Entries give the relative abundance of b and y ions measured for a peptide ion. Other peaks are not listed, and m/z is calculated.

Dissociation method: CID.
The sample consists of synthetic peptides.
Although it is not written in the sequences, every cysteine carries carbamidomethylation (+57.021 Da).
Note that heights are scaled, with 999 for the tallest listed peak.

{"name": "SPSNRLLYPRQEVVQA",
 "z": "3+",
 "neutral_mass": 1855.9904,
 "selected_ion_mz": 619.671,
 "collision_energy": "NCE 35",
 "mz": [218.114, 317.182, 384.722, 466.253, 514.780, 601.830, 721.381, 770.915, 820.449, 829.453, 884.479, 885.487, 931.500],
 "h": [25, 25, 12, 50, 125, 25, 50, 537, 999, 37, 150, 50, 12],
 "ion": ["y2", "y3", "b7²⁺", "b8²⁺", "b9²⁺", "y10²⁺", "b12²⁺", "b13²⁺", "b14²⁺", "y7", "b15²⁺", "y15²⁺", "b8"]}

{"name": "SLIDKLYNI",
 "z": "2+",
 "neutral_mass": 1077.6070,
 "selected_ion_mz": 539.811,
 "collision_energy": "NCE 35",
 "mz": [201.123, 246.145, 314.207, 383.211, 409.208, 417.242, 429.234, 439.753, 474.263, 496.295, 522.292, 557.329, 650.387, 670.413, 765.414, 833.477, 878.498, 947.520],
 "h": [300, 180, 130, 20, 420, 10, 50, 240, 90, 40, 330, 60, 70, 130, 500, 410, 999, 230],
 "ion": ["b2", "y2", "b3", "y6²⁺", "y3", "b7²⁺", "b4", "y7²⁺", "b8²⁺", "y8²⁺", "y4", "b5", "y5", "b6", "y6", "b7", "y7", "b8"]}

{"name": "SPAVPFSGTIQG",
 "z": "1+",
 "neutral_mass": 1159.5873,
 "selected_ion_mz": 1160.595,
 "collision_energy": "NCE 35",
 "mz": [562.283, 599.319, 686.351, 743.372, 806.404, 844.420, 905.473, 957.504, 976.510, 1085.563],
 "h": [20, 40, 30, 20, 999, 60, 120, 320, 20, 260],
 "ion": ["y6", "b6", "b7", "b8", "y8", "b9", "y9", "b10", "y10", "b11"]}

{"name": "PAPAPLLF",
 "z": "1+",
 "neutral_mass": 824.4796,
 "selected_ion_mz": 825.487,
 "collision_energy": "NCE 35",
 "mz": [266.150, 279.170, 337.187, 489.307, 547.324, 560.344, 657.397, 660.408, 728.434],
 "h": [20, 40, 80, 420, 90, 20, 999, 490, 40],
 "ion": ["b3", "y2", "b4", "y4", "b6", "y5", "y6", "b7", "y7"]}

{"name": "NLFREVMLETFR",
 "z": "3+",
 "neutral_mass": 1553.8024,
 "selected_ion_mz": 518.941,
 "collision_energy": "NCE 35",
 "mz": [175.119, 228.134, 322.187, 330.677, 333.184, 375.203, 380.211, 398.705, 423.235, 445.731, 502.273, 512.760, 552.278, 566.795, 590.811, 617.318, 660.346, 664.345, 665.362, 720.887, 759.415, 796.402, 890.455, 1003.539],
 "h": [10, 110, 70, 10, 140, 20, 130, 130, 240, 180, 260, 70, 380, 140, 30, 60, 20, 999, 450, 20, 150, 150, 140, 20],
 "ion": ["y1", "b2", "y2", "b5²⁺", "y5²⁺", "b3", "b6²⁺", "y6²⁺", "y3", "b7²⁺", "b8²⁺", "y8²⁺", "y4", "b9²⁺", "y9²⁺", "b10²⁺", "b5", "y10²⁺", "y5", "y11²⁺", "b6", "y6", "b7", "b8"]}

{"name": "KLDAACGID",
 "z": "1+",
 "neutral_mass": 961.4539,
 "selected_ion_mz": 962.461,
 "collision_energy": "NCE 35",
 "mz": [357.213, 428.250, 464.181, 499.287, 606.255, 659.318, 716.340, 721.282, 829.424, 834.366],
 "h": [30, 40, 30, 140, 30, 130, 100, 10, 999, 30],
 "ion": ["b3", "b4", "y4", "b5", "y6", "b6", "b7", "y7", "b8", "y8"]}

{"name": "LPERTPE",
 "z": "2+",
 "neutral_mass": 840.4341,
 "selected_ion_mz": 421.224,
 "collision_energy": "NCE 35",
 "mz": [211.144, 245.113, 340.187, 347.698, 364.682, 502.262, 597.336, 631.305, 728.357],
 "h": [30, 50, 10, 20, 999, 20, 40, 140, 100],
 "ion": ["b2", "y2", "b3", "b6²⁺", "y6²⁺", "y4", "b5", "y5", "y6"]}

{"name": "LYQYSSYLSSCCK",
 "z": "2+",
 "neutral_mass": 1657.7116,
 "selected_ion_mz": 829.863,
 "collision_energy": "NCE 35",
 "mz": [277.155, 307.143, 405.213, 467.174, 546.228, 554.206, 568.277, 627.760, 641.238, 655.309, 691.789, 742.341, 754.322, 773.321, 905.404, 917.386, 1004.418, 1018.488, 1091.450, 1105.520, 1192.552, 1254.513, 1352.583, 1382.572, 1512.613],
 "h": [60, 40, 200, 130, 20, 480, 150, 20, 999, 110, 519, 90, 500, 120, 170, 330, 420, 390, 609, 190, 50, 579, 20, 140, 30],
 "ion": ["b2", "y2", "b3", "y3", "y9²⁺", "y4", "b4", "y10²⁺", "y5", "b5", "y11²⁺", "b6", "y6", "y12²⁺", "b7", "y7", "y8", "b8", "y9", "b9", "b10", "y10", "b11", "y11", "b12"]}

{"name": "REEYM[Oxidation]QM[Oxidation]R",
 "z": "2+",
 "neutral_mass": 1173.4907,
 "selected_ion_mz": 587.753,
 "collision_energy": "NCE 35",
 "mz": [175.119, 286.151, 322.154, 363.150, 415.194, 427.179, 450.213, 500.697, 509.702, 578.257, 597.248, 725.292, 760.312, 853.351, 889.354, 1000.386, 1018.397],
 "h": [70, 70, 10, 10, 210, 30, 20, 40, 180, 999, 20, 70, 200, 90, 50, 130, 60],
 "ion": ["y1", "b2", "y2", "b5²⁺", "b3", "b6²⁺", "y3", "b7²⁺", "y7²⁺", "b4", "y4", "b5", "y5", "b6", "y6", "b7", "y7"]}

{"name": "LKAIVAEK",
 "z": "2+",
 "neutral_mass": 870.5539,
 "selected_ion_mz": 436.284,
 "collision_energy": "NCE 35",
 "mz": [147.113, 242.186, 276.155, 313.223, 347.193, 379.742, 426.307, 446.261, 525.376, 559.345, 596.413, 630.382, 725.456, 758.477],
 "h": [20, 190, 10, 50, 40, 200, 50, 60, 20, 130, 20, 999, 40, 30],
 "ion": ["y1", "b2", "y2", "b3", "y3", "y7²⁺", "b4", "y4", "b5", "y5", "b6", "y6", "b7", "y7"]}

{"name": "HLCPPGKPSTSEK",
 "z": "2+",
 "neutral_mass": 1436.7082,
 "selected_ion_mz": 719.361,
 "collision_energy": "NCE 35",
 "mz": [251.150, 276.155, 331.658, 411.181, 464.235, 465.748, 487.747, 508.234, 514.275, 551.267, 594.290, 605.286, 646.309, 648.320, 650.832, 662.308, 776.415, 790.403, 833.436, 930.489, 974.488, 1027.542, 1075.535, 1187.573, 1291.610],
 "h": [260, 10, 10, 250, 20, 20, 20, 20, 100, 20, 130, 30, 70, 240, 80, 40, 20, 80, 30, 100, 20, 999, 20, 460, 20],
 "ion": ["b2", "y2", "b6²⁺", "b3", "y4", "y9²⁺", "b9²⁺", "b4", "y10²⁺", "y5", "y11²⁺", "b5", "b12²⁺", "y6", "y12²⁺", "b6", "y7", "b7", "y8", "y9", "b9", "y10", "b10", "y11", "b12"]}

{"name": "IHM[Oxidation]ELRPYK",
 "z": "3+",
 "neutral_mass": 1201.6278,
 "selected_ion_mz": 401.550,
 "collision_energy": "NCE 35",
 "mz": [147.113, 251.150, 338.711, 407.229, 447.237, 476.750, 527.228, 528.768, 545.279, 563.330, 676.414],
 "h": [28, 281, 999, 42, 28, 844, 253, 239, 520, 28, 14],
 "ion": ["y1", "b2", "y5²⁺", "y3", "b7²⁺", "y7²⁺", "b4", "b8²⁺", "y8²⁺", "y4", "y5"]}